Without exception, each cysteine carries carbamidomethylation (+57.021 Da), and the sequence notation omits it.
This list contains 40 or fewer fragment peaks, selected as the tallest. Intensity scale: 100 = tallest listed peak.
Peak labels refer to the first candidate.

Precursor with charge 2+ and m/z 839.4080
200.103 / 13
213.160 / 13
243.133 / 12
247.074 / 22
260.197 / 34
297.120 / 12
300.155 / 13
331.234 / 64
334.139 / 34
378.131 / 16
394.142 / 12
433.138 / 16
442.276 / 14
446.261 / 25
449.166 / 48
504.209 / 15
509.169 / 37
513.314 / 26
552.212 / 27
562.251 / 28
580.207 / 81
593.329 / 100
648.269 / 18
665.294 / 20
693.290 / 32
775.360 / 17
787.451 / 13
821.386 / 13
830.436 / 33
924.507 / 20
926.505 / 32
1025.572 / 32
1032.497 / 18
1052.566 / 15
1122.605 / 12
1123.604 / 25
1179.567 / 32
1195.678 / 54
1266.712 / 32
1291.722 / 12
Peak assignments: 1179.567 -> y10+ | 1032.497 -> y9+ | 297.120 -> b3-H2O+
ID: DAQALFIQEAAESER
Confidence in the match: 0.60
Other candidates: nothing close

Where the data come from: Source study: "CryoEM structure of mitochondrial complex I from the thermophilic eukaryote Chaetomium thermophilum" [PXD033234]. This sample is of Thermochaetoides thermophila origin. The sample: material: purified mitochondrial complex I. The digest was prepared with trypsin. Run on Orbitrap Fusion Lumos, fragmented with HCD.